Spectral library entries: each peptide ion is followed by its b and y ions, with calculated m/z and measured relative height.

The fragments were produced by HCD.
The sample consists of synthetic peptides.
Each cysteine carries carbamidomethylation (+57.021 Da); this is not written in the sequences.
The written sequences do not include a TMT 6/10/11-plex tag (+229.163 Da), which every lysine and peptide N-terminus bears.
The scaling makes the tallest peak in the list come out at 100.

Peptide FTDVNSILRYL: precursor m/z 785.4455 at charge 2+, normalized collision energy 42
- 132.102 : 1.0 y1
- 295.165 : 14.0 y2
- 377.239 : 28.0 b1
- 451.266 : 11.0 y3
- 478.286 : 12.0 b2
- 564.350 : 9.0 y4
- 593.313 : 100.0 b3
- 638.367 : 14.0 b9 2+
- 677.434 : 7.0 y5
- 692.382 : 38.0 b4
- 719.898 : 3.0 b10 2+
- 764.466 : 9.0 y6
- 806.425 : 36.0 b5
- 878.509 : 9.0 y7
- 893.457 : 51.0 b6
- 977.578 : 56.0 y8
- 1006.541 : 11.0 b7
- 1092.605 : 8.0 y9
- 1119.625 : 7.0 b8
- 1193.652 : 14.0 y10

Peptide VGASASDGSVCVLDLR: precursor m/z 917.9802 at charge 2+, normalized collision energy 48
- 175.119 : 50.0 y1
- 288.203 : 100.0 y2
- 329.239 : 18.0 b1
- 386.260 : 19.0 b2
- 403.230 : 2.0 y3
- 457.297 : 13.0 b3
- 544.329 : 12.0 b4
- 615.366 : 8.0 b5
- 702.398 : 3.0 b6
- 817.425 : 8.0 b7
- 874.447 : 5.0 b8
- 961.479 : 6.0 b9
- 1018.535 : 4.0 y9
- 1060.547 : 1.0 b10

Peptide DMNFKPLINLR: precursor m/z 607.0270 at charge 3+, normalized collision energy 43
- 175.119 : 100.0 y1
- 288.203 : 16.0 y2
- 345.197 : 74.0 b1
- 402.246 : 13.0 y3
- 476.238 : 23.0 b2
- 515.330 : 9.0 y4
- 541.866 : 6.0 y7 2+
- 547.807 : 95.0 b5 2+
- 590.281 : 46.0 b3
- 596.333 : 9.0 b6 2+
- 615.400 : 7.0 y8 2+
- 628.414 : 5.0 y5
- 652.875 : 32.0 b7 2+
- 672.422 : 5.0 y9 2+
- 725.467 : 57.0 y6
- 737.349 : 17.0 b4
- 737.942 : 14.0 y10 2+
- 766.439 : 12.0 b9 2+
- 822.981 : 7.0 b10 2+
- 1082.725 : 2.0 y7
- 1094.607 : 2.0 b5
- 1229.793 : 1.0 y8

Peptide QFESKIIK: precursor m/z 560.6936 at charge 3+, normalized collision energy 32
- 358.229 : 37.5 b1
- 376.276 : 37.5 y1
- 480.355 : 12.5 y4 2+
- 489.360 : 31.2 y2
- 505.297 : 6.2 b2
- 523.871 : 68.8 y5 2+
- 539.818 : 31.2 b5 2+
- 588.392 : 25.0 y6 2+
- 596.361 : 37.5 b6 2+
- 602.444 : 18.8 y3
- 634.340 : 25.0 b3
- 652.903 : 37.5 b7 2+
- 661.926 : 100.0 y7 2+

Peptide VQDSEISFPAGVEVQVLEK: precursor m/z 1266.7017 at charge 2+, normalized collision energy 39
- 329.239 : 44.0 b1
- 376.276 : 62.0 y1
- 457.297 : 23.0 b2
- 505.318 : 25.0 y2
- 572.324 : 83.0 b3
- 618.402 : 50.0 y3
- 659.356 : 23.0 b4
- 717.471 : 29.0 y4
- 788.399 : 100.0 b5
- 845.529 : 22.0 y5
- 901.483 : 65.0 b6
- 944.598 : 21.0 y6
- 988.515 : 58.0 b7
- 1073.640 : 20.0 y7
- 1135.583 : 44.0 b8
- 1229.730 : 14.0 y9
- 1397.820 : 56.0 y11

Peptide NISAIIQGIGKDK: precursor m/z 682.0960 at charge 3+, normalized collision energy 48
- 344.213 : 100.0 b1
- 376.276 : 79.3 y1
- 424.784 : 1.1 y3 2+
- 453.295 : 3.4 y4 2+
- 457.297 : 31.0 b2
- 491.303 : 12.6 y2
- 509.837 : 2.3 y5 2+
- 538.347 : 5.7 y6 2+
- 544.329 : 47.1 b3
- 602.377 : 1.1 y7 2+
- 615.366 : 66.7 b4
- 658.919 : 2.3 y8 2+
- 728.450 : 34.5 b5
- 841.534 : 6.9 b6
- 848.561 : 1.1 y3
- 905.582 : 8.0 y4
- 969.593 : 3.4 b7
- 1026.615 : 3.4 b8
- 1075.688 : 5.7 y6
- 1316.830 : 1.1 y8